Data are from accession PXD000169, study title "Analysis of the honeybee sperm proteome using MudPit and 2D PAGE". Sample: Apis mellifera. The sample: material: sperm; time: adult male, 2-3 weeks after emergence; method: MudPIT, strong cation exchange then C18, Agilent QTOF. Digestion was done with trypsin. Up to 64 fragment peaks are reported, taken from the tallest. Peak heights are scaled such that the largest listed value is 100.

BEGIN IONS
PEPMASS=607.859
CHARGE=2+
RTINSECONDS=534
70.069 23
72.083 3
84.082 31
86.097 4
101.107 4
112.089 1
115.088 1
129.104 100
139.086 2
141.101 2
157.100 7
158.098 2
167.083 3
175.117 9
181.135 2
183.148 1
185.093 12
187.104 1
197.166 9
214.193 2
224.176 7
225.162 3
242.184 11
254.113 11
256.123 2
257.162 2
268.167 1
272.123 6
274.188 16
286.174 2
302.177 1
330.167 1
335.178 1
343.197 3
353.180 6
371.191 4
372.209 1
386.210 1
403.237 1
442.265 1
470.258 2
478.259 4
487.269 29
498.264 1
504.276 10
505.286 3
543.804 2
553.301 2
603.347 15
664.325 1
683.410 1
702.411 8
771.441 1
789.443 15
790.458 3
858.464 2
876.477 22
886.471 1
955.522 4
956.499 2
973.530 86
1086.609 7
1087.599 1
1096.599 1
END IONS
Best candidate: KLPSSVVTEVR
Estimated probability: 99%
Modifications: none
Monoisotopic mass: 1213.7030 Da
Backbone bonds with an ion: 10 of 10
Order not shown by the fragments: none
Peak annotations: 72.08 immonium V | 84.08 immonium K-NH3 | 86.10 immonium L/I | 101.11 a1 | 112.09 immonium R-NH3 | 157.10 internal PS-CO | 167.08 internal PS-H2O | 175.12 y1 | 185.09 internal PS | 187.10 internal SV | 214.19 a2 | 224.18 b2-H2O | 225.16 b2-NH3 | 242.18 b2 | 254.11 internal PSS-H2O | 268.17 internal SVV-H2O | 272.12 internal PSS | 274.19 y2 | 286.17 internal SVV | 302.18 y5++ | 330.17 internal VTE | 343.20 y6-NH3++ | 371.19 internal PSSV | 386.21 y3-NH3 | 403.24 y3 | 470.26 internal PSSVV | 478.26 y9-H2O++ | 487.27 y9++ | 504.28 y4 | 505.29 y4 M+1 | 543.80 y10++ | 603.35 y5 | 702.41 y6 | 771.44 y7-H2O | 789.44 y7 | 790.46 y7 M+1 | 858.46 y8-H2O | 876.48 y8 | 955.52 y9-H2O | 956.50 y9-NH3 | 973.53 y9 | 1086.61 y10 | 1087.60 y10 M+1